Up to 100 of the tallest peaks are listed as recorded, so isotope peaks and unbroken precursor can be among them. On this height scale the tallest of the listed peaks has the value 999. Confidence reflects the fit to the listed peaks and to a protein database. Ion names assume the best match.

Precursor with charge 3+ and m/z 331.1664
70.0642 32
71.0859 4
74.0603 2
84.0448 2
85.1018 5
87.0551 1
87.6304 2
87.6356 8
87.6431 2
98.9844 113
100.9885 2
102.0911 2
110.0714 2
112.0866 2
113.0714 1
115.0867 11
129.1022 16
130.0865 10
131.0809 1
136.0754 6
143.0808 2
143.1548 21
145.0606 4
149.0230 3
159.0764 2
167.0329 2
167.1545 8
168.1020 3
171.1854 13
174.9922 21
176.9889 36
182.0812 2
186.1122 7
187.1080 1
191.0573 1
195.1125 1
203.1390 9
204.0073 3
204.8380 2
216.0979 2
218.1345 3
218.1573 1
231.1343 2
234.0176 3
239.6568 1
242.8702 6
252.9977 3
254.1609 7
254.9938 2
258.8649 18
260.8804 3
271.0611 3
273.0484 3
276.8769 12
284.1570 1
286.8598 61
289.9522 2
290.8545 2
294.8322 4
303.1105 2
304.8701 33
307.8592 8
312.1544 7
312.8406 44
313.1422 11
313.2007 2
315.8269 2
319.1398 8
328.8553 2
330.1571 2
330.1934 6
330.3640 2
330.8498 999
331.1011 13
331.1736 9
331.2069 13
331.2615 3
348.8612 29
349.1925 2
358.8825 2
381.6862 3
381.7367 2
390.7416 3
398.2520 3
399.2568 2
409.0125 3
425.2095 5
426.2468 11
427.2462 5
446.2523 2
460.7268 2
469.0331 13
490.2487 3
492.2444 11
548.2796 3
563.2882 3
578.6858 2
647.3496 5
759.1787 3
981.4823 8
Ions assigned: 182.0812 y1 | 319.1398 y2 | 548.2796 y4 | 647.3496 y5 | 381.6862 y6++ | 425.2095 y7++ | 460.7268 y8++ | 143.0808 b2 | 115.0867 a2 | 74.0603 T immonium | 110.0714 H immonium | 136.0754 Y immonium
Top candidate: AASDVTKHY [90%]
Mods: none
Backbone bonds with an ion: 7 of 8
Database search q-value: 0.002
Source protein: Serine/threonine-protein kinase SBK1 (SBK1, Q52WX2)
Position in protein: 45-53

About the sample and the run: The sample originates from Homo sapiens. Conditions of this sample: extract: MHC class I immunoprecipitated peptides. Peptides analyzed as is, no protease digest. The peptides were measured on orbitrap.